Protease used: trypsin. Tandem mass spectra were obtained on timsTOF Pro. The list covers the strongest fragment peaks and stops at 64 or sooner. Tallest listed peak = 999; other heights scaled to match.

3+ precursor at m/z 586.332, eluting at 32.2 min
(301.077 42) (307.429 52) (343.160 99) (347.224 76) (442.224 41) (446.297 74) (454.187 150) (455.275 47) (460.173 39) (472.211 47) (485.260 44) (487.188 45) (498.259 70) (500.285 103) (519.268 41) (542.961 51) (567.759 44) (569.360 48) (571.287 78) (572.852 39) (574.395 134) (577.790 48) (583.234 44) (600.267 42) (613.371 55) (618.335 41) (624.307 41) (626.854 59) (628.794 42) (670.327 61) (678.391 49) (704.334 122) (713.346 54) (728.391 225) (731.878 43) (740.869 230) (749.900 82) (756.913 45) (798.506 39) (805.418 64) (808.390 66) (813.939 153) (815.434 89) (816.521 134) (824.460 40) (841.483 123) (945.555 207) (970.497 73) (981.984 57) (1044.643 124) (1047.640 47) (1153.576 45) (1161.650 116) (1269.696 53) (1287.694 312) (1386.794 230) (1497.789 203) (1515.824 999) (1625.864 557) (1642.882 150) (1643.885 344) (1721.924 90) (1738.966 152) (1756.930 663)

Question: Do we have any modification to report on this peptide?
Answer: Negative.

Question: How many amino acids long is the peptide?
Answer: Peptide length = 15 residues.

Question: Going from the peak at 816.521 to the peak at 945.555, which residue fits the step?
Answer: With a residue mass of 129.043, glutamate (E) matches the gap of 129.034.

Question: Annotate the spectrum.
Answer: y13 at 1515.824; y14-H2O at 1625.864; y14 at 1643.885; y11 at 1287.694; y12 at 1386.794; y8 at 945.555; y13-H2O at 1497.789; y14-NH3++ at 813.939; y7 at 816.521; y5 at 574.395; y9 at 1044.643; EVN internal at 343.160; y13-NH3++ at 749.900; y3 at 347.224; y4 at 446.297; b6 at 713.346; y11-H2O at 1269.696; y7-H2O at 798.506

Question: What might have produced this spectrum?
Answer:
* IQEVNEVEEIKVVTK (99%)
Likely also present: NSEIDIPEVR [z=2] - y4 at 500.285; y5 at 613.371; y6 at 728.391; y7 at 841.483